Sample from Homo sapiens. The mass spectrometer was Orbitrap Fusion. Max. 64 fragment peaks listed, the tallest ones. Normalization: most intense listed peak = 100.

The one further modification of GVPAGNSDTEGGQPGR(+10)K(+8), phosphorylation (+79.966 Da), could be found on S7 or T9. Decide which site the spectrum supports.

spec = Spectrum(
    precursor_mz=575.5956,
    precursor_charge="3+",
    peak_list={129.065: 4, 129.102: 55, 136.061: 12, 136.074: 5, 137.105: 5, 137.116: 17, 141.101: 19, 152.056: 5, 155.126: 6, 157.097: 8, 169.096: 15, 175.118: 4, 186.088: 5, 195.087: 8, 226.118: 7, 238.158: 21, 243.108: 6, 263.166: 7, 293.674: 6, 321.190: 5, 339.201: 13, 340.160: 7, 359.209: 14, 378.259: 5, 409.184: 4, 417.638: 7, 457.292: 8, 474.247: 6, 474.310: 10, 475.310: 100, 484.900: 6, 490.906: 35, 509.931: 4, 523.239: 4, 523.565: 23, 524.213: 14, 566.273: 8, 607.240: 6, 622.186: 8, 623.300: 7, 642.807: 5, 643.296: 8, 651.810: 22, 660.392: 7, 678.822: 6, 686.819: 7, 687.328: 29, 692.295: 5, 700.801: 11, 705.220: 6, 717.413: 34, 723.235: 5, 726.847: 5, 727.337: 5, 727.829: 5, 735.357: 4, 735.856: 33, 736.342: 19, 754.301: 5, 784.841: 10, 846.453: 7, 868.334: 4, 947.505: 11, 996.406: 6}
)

S7 is the modified position, so the peptide reads GVPAGNS(ph)DTEGGQPGR(+10)K(+8). Modification at S7 explains y9 2+ at 474.247 and y9 at 947.505; modification at T9 does not.

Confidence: firm
Ions assigned: AG internal at 129.065, a2 at 129.102, y1-H2O at 137.116, PA-CO internal at 141.101, y1 at 155.126, b2 at 157.097, PA internal at 169.096, GQ internal at 186.088, QP internal at 226.118, y4 2+ at 238.158, AGN internal at 243.108, y5-NH3 2+ at 293.674, PGR(+10) internal at 321.190, PAGN internal at 340.160, y7 2+ at 359.209, y3 at 378.259, y4-H2O at 457.292, y9 2+ at 474.247, y4 at 475.310, y15 3+ at 523.565, y11-H3PO4 2+ at 566.273, PAGNS(ph)D internal at 622.186, y12-H3PO4 2+ at 623.300, y13-H3PO4 2+ at 651.810, y6 at 660.392, y14-H3PO4 2+ at 687.328, y13-NH3 2+ at 692.295, y13 2+ at 700.801, y7 at 717.413, y15-H3PO4 2+ at 735.856, y15 2+ at 784.841, y8 at 846.453, y9 at 947.505